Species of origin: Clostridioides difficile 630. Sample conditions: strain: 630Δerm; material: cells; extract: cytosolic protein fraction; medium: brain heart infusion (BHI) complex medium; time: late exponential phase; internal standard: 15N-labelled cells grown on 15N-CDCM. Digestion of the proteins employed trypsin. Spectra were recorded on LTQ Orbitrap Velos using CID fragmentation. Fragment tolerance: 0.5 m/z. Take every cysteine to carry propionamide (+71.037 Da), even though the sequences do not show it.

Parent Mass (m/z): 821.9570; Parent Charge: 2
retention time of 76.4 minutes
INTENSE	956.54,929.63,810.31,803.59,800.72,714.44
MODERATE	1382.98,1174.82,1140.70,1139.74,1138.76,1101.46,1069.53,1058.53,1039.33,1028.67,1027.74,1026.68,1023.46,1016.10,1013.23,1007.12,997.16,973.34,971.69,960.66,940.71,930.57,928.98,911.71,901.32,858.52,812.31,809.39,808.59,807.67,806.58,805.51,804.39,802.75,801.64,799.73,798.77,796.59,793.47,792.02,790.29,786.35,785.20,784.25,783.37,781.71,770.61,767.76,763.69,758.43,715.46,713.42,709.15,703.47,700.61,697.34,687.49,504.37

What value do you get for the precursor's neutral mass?
The m/z less the proton mass (1.00728), all multiplied by 2, is 1641.899 Da.

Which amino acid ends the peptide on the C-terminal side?
Lysine, symbol K.

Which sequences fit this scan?
LLFEALELPINENK, 0.99

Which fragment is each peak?
714.44 -> y6; 929.63 -> b8; 956.54 -> y8; 687.49 -> b6; 1069.53 -> y9; 709.15 -> y12^2; 1139.74 -> b10; 930.57 -> b8 isotope; 504.37 -> y4; 1140.70 -> y10; 1026.68 -> b9; 715.46 -> y6 isotope